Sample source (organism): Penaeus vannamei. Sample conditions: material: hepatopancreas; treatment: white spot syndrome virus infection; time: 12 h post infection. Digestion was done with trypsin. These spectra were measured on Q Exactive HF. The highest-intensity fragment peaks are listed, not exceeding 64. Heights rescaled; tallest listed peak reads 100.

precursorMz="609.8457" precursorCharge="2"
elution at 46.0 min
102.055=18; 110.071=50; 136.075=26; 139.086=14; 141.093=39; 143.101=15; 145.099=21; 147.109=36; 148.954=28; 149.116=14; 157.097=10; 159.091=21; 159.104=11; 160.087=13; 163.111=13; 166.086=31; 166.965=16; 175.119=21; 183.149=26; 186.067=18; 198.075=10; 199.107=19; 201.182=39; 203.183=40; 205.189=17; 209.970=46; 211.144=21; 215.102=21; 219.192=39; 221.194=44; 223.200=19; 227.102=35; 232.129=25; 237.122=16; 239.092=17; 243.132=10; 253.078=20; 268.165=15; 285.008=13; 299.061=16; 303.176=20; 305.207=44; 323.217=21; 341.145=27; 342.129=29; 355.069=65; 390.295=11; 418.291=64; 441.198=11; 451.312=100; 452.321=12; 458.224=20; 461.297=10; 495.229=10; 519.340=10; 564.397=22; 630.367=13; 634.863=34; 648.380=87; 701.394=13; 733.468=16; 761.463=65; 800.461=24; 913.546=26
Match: [+304.2054]-LTELPENV
Match confidence: probable, 95%
Modifications: an iTRAQ 8-plex tag on the N-terminus
Formula: C47[13C]7H91N12[15N]O18
Precursor mass error: -3.4 ppm
Bond coverage: 5 of 7
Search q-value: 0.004
Protein's organism: Penaeus vannamei
Neutral mass: 1217.677 Da
Specificity: one end was not made by the enzyme
Interpreted peaks:
| m/z | ion |
|---|---|
| 102.06 | immonium E |
| 215.10 | y2-17 |
| 232.13 | y2 |
| 390.30 | a1 |
| 418.29 | b1 |
| 441.20 | y4-17 |
| 458.22 | y4 |
| 519.34 | b2 |
| 630.37 | b3-18 |
| 648.38 | b3 |
| 733.47 | a4 |
| 761.46 | b4 |